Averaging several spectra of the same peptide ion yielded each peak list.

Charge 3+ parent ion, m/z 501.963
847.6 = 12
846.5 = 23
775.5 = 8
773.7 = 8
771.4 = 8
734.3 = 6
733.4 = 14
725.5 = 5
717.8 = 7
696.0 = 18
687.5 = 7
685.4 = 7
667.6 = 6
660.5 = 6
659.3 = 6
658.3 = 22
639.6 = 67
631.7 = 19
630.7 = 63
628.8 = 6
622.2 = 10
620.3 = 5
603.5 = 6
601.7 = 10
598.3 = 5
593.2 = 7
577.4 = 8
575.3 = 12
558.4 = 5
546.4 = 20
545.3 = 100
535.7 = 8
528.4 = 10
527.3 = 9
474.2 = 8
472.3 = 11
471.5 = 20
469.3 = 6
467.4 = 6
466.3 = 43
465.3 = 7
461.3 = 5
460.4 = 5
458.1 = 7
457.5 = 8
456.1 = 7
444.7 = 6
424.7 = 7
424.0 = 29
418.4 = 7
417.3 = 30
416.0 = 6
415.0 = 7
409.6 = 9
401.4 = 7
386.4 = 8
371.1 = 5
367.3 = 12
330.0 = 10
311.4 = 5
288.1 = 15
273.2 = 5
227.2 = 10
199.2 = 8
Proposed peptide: LLQHLQLLQNQR, near certain
Chemical formula: C66H114N22O18; Calculated mass: 1502.8681 Da; Matched intensity: 55%; Backbone bonds with an ion: 8 of 11; Protein match: Chromatin structure-remodeling complex subunit rsc58 (rsc58, Q10412); Residues whose order the peaks leave open: H4-Q6, Q11-R12
Peak assignments: 199.2 a2, 227.2 b2, 367.3 b6++, 386.4 y6++, 417.3 y3, 418.4 y3 isotope, 424.0 b7++, 471.5 b8-H2O++, 474.2 b4-H2O, 527.3 y4-H2O, 545.3 y4, 546.4 y4 isotope, 575.3 y9++, 577.4 a5, 601.7 b10++, 639.6 y10++, 658.3 y5, 659.3 y5 isotope, 696.0 y11++, 733.4 b6, 734.3 b6 isotope, 771.4 y6, 846.5 b7, 847.6 b7 isotope

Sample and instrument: Species of origin: Schizosaccharomyces pombe. Tandem mass spectra were obtained by CID. Fragment masses are of low resolution, good to about 0.5 m/z.